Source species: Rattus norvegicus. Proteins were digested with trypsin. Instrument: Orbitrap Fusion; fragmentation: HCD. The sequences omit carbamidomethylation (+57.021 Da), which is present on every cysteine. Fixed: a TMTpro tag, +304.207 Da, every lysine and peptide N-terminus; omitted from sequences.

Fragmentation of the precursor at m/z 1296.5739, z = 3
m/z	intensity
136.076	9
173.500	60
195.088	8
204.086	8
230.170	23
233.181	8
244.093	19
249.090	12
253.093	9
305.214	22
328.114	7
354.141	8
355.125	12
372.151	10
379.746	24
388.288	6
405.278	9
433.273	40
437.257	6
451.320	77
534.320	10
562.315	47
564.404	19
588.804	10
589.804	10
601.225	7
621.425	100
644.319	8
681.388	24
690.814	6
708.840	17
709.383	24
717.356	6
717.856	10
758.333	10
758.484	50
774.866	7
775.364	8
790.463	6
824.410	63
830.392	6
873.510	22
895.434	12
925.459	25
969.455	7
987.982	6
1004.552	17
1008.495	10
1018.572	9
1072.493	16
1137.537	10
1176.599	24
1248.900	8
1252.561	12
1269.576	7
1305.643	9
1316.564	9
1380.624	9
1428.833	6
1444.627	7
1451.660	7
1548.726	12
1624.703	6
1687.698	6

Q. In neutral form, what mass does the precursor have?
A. The expression (m/z − 1.00728) × 3 evaluates to 3886.700 Da.

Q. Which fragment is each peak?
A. 136.076 is Y immonium, 195.088 is internal HG, 244.093 is internal DQ, 249.090 is internal TM[+15.9949], 253.093 is internal DH, 305.214 is cleaved tag, 372.151 is internal QDQ, 379.746 is y4 2+, 405.278 is a1, 433.273 is b1, 437.257 is y5 2+, 451.320 is y1, 534.320 is a2, 562.315 is b2, 564.404 is y2, 588.804 is y8 2+, 621.425 is y3, 644.319 is y9-H2O 2+, 681.388 is a3, 708.840 is y10-NH3 2+, 709.383 is b3, 717.356 is y10 2+, 717.856 is y10 2+ 13C, 758.484 is y4, 774.866 is y11 2+, 775.364 is y11 2+ 13C, 824.410 is b4, 873.510 is y5, 895.434 is y13 2+, 925.459 is b5, 1004.552 is y6, 1008.495 is b6-CH4SO, 1072.493 is b6, 1137.537 is b7-CH4SO, 1176.599 is y8, 1252.561 is b8-CH4SO, 1305.643 is y9, 1316.564 is b8, 1380.624 is b9-CH4SO, 1444.627 is b9, 1451.660 is b10-CH4SO, 1548.726 is y11, 1687.698 is b12

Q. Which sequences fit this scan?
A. QEFDTM[+15.9949]EDQAGDYTM[+15.9949]LQDQEGDMDHGLK (confidence 99%)